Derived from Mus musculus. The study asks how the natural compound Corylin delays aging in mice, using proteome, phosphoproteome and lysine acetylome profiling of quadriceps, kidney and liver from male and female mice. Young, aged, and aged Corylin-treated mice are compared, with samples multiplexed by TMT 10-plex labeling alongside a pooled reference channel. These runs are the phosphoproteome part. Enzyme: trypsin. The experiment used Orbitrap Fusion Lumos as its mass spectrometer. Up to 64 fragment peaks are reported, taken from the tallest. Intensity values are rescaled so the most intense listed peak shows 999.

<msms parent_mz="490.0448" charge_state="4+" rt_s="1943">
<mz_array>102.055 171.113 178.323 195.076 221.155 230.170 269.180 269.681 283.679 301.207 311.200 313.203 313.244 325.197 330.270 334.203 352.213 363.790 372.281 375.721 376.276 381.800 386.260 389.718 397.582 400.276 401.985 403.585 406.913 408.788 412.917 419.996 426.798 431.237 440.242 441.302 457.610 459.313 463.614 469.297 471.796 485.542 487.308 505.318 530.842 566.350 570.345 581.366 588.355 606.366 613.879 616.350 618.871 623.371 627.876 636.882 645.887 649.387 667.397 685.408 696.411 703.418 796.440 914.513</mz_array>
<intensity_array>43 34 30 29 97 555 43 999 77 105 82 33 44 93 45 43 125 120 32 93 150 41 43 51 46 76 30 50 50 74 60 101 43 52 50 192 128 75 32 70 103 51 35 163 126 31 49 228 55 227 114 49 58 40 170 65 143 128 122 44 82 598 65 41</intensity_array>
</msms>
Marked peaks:
ion	m/z
y1 +K(+229.16)	376.276
y2 +E	505.318
y3 +T	606.366
y4 +P	703.418
y4++	352.213
y5++ +K(+229.16)	530.842
y6++ +T	581.366
y7++ +E	645.887
y8++ +T	696.411
b1 +(+229.16)-A	301.207
b2 +V	400.276
b3 +S(-18.01)	469.297
b4 +P	566.350
b5 +T	667.397
b6 +E	796.440
b8++ +TK(+229.16)	627.876
y2-H2O	487.308
y3-H2O	588.355
y4-H2O	685.408
y7-H2O++	636.882
b5-H2O	649.387
b8-H2O++	618.871
a2	372.281
a3	441.302
p-H2O++++	485.542
internal-TK(+229.16)	459.313
imm E	102.055
tag ion	230.170
Candidate: (+229.16)-AVS(-18.01)PTETK(+229.16)PTEK(+229.16)
Confidence in the match: highly likely
Molecular formula: C79[13C]12H152N17[15N]3O26 | Calculated monoisotopic mass: 1956.1500 Da | Mass error: +0.0 ppm | Explained intensity: 55% | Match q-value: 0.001